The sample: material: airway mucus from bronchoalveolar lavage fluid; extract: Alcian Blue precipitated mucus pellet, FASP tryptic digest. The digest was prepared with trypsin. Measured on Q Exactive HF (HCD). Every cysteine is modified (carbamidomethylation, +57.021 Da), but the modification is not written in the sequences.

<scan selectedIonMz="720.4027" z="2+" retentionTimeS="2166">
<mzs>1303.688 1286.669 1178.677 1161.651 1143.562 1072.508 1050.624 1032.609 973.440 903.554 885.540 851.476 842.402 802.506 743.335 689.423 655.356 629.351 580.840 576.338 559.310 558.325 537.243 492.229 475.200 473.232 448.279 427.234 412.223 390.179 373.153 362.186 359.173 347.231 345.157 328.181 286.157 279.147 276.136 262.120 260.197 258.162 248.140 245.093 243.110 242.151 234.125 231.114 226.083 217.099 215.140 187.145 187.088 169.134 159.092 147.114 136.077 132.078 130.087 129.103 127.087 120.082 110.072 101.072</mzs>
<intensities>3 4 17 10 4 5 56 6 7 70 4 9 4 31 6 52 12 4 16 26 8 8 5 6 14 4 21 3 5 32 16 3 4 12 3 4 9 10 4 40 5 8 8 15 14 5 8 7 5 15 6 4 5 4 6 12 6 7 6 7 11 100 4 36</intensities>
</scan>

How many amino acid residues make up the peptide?
12 amino acid residues.

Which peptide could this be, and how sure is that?
FNQFTIIQTSLK
Reliability: 99%

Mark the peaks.
* 147.11 = y1
* 260.20 = y2
* 347.23 = y3
* 448.28 = y4
* 576.34 = y5
* 689.42 = y6
* 802.51 = y7
* 903.55 = y8
* 1050.62 = y9
* 1178.68 = y10
* 262.12 = b2
* 390.18 = b3
* 537.24 = b4
* 129.10 = y1-H2O
* 130.09 = y1-NH3
* 558.33 = y5-H2O
* 559.31 = y5-NH3
* 885.54 = y8-H2O
* 1032.61 = y9-H2O
* 1161.65 = y10-NH3
* 580.84 = y10-H2O(2+)
* 245.09 = b2-NH3
* 373.15 = b3-NH3
* 234.13 = a2
* 362.19 = a3
* 187.15 = int TI-CO
* 215.14 = int TI
* 242.15 = int IQ
* 243.11 = int NQ
* 248.14 = int QF-CO
* 276.14 = int QF
* 101.07 = Q immonium
* 120.08 = F immonium

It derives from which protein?
Tyrosine-protein kinase receptor (ROS1, F6XJD0), residues 918 to 929.

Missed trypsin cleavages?
No, none.